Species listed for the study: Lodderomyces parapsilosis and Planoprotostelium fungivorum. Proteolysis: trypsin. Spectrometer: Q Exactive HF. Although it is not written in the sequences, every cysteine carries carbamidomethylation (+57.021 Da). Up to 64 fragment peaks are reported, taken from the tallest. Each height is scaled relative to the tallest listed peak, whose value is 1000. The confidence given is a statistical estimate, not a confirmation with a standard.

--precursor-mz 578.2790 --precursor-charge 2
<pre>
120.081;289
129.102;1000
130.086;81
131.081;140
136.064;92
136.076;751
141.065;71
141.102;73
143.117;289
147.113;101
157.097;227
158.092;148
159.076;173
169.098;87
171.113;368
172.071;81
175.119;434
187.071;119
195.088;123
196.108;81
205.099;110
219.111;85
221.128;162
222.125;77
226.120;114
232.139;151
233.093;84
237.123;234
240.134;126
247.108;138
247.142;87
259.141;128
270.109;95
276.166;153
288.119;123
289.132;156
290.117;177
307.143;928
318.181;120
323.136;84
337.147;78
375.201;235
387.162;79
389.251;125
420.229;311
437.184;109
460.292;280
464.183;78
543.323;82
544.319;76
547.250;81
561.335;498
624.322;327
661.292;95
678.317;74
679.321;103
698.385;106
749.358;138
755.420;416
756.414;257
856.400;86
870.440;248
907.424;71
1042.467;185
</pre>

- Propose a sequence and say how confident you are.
    IGETMGFICK [99%]

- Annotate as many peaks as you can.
  imm(F) at 120.081, y1-H2O at 129.102, y1-NH3 at 130.086, a2 at 143.117, y1 at 147.113, b2 at 171.113, int. GET-H2O at 270.109, int. GET at 288.119, y2-H2O at 289.132, y2-NH3 at 290.117, y2 at 307.143, int. GFI at 318.181, y3 at 420.229, int. TMGF at 437.184, y5 at 624.322, y7 at 856.400, y9 at 1042.467

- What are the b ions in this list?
  b2.

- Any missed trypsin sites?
  It has none.

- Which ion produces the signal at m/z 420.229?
  At m/z 420.229 the ion is y3, which denotes the last 3 residues (ICK), charge 1+.